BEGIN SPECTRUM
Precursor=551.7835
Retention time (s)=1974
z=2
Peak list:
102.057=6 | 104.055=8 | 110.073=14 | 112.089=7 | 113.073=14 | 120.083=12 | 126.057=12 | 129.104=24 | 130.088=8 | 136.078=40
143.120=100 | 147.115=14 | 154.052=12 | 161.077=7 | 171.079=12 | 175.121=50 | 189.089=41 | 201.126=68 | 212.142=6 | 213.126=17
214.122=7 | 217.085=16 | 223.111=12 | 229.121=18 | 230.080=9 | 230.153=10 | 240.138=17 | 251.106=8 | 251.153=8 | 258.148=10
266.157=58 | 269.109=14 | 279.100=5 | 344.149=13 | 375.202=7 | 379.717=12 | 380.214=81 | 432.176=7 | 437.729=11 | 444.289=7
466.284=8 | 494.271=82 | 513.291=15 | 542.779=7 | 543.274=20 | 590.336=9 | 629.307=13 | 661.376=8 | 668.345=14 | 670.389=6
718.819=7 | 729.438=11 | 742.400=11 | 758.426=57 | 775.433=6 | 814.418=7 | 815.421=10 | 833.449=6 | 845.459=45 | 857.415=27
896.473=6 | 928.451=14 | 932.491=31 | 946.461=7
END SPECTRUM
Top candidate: DIDLDRAER [99%]
Monoisotopic mass: 1101.5415 Da; Precursor error: +10.0 ppm; Share of listed intensity explained: 41%; Cleavages seen: 6 of 8; Neutral mass: 1101.552 Da
Ions assigned: 494.271 is y8 2+ | 380.214 is y6 2+ | 201.126 is a2 | 266.157 is y4 2+ | 175.121 is y1 | 857.415 is y7-NH3 | 543.274 is precursor-NH3 2+ | 229.121 is b2 | 513.291 is y4-H2O | 928.451 is b8 | 629.307 is y5-NH3 | 344.149 is b3 | 742.400 is y6-NH3 | 437.729 is y7 2+ | 542.779 is precursor-H2O 2+ | 375.202 is y3 | 112.089 is imm. R-NH3 | 102.057 is imm. E

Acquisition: Recorded for this sample: material: bacterial cells; medium: meat simulation medium; time: exponential growth phase. Protease for the digest: trypsin. Measured on Q Exactive HF-X (HCD).